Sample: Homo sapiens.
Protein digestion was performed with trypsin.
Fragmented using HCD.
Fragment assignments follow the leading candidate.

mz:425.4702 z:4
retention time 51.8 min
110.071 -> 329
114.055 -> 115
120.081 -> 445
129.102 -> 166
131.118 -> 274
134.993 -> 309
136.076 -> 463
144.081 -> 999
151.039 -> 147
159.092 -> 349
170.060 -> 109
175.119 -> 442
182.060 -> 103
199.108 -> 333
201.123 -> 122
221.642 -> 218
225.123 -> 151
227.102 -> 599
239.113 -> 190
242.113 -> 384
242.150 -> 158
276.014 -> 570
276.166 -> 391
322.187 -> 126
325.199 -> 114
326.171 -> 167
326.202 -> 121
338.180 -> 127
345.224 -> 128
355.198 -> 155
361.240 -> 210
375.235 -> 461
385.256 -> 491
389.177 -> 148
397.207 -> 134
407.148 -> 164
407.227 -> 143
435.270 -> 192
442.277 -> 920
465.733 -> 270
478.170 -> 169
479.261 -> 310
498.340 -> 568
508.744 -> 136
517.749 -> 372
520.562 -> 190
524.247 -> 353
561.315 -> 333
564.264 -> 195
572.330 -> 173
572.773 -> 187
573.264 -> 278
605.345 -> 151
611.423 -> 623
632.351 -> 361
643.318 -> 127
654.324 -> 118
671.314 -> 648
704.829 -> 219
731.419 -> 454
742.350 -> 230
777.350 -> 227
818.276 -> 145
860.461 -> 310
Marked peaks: 175.12 [y1 +R], 276.17 [y2 +T], 375.24 [y3 +V], 561.32 [y4 +W], 632.35 [y5 +A], 731.42 [y6 +V], 860.46 [y7 +E], 479.26 [y8++ +P], 239.11 [b2 +TH], 338.18 [b3 +V], 524.25 [b5 +AD], 671.31 [b6 +F], 742.35 [b7 +A], 643.32 [a6], 326.17 [PEV internal], 397.21 [APEV internal], 110.07 [immonium H], 120.08 [immonium F], 159.09 [immonium W]
Proposed peptides:
1. THVADFAPEVAWVTR - secure, 99%
Formula: C78H115N21O22 | Calculated mass: 1697.8526 Da | Matched intensity: 34% | Protein match: Bifunctional glutamate/proline--tRNA ligase (EPRS1, P07814) | Location: 1092-1106 | Taxon: Homo sapiens | Order not shown by the fragments: T1-H2, A4-D5